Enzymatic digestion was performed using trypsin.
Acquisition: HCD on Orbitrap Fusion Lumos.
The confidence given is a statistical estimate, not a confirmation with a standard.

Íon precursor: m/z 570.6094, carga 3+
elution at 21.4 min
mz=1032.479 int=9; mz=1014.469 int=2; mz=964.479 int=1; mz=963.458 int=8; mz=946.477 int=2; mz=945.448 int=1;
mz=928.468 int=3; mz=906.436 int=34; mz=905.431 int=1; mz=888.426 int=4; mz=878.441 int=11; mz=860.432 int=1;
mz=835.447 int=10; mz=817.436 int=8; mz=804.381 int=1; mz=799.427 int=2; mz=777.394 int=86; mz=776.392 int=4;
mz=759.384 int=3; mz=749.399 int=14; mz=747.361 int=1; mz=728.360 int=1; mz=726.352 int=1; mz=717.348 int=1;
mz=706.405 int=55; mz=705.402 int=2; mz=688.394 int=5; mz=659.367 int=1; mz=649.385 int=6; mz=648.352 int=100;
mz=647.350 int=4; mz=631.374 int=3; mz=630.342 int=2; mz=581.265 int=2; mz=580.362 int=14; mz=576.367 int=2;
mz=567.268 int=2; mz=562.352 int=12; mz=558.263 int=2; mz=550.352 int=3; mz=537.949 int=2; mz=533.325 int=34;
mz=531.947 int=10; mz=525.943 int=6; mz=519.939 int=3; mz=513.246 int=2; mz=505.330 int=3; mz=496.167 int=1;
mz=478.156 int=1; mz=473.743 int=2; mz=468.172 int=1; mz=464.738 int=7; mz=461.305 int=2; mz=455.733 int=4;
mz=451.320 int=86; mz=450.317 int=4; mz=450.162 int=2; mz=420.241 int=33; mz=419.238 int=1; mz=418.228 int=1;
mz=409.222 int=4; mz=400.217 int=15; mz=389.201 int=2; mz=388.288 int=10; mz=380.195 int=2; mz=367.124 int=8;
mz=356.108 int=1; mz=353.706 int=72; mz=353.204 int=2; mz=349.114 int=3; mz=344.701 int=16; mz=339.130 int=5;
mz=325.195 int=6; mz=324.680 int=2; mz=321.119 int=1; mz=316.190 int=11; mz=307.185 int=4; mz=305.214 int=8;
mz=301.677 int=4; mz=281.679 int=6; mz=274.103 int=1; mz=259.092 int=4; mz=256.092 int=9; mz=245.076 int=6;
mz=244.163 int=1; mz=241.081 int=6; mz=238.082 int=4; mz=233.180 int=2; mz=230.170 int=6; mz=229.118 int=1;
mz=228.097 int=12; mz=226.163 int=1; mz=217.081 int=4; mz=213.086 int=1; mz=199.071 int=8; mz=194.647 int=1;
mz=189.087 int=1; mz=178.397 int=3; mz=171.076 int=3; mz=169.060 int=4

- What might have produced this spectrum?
  [TMTpro]-DLDEEGS[Phospho]EK[TMTpro] - 99%

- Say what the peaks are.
  DE-CO internal (217.081); y1++ (226.163); LD internal (229.118); EE-H2O internal (241.081); DE internal (245.076); EE internal (259.092); y2-H2O++ (281.679); cleaved tag (305.214); y3-H3PO4++ (325.195); y4-H3PO4++ (353.706); y5-H3PO4++ (418.228); b1 (420.241); y1 (451.320); a2 (505.330); b2 (533.325); p-H3PO4+++ (537.949); y2-H2O (562.352); y2 (580.362); b3-H2O (630.342); b3 (648.352); y3-H3PO4 (649.385); y4-H3PO4 (706.405); y3 (747.361); a4 (749.399); b4-H2O (759.384); b4 (777.394); y4 (804.381); y5-H3PO4 (835.447); a5 (878.441); b5-H2O (888.426); b5 (906.436); b6-H2O (945.448); b6 (963.458); b7-H3PO4 (1032.479)

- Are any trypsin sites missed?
  No missed cleavages.

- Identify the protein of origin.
  17S U2 SnRNP complex component HTATSF1 (HTATSF1, O43719), residues 573 to 581.

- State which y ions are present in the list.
  y1, y2, y3 and y4.

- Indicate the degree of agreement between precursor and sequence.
  Against the calculated m/z of 570.6091, the error is +0.6 ppm.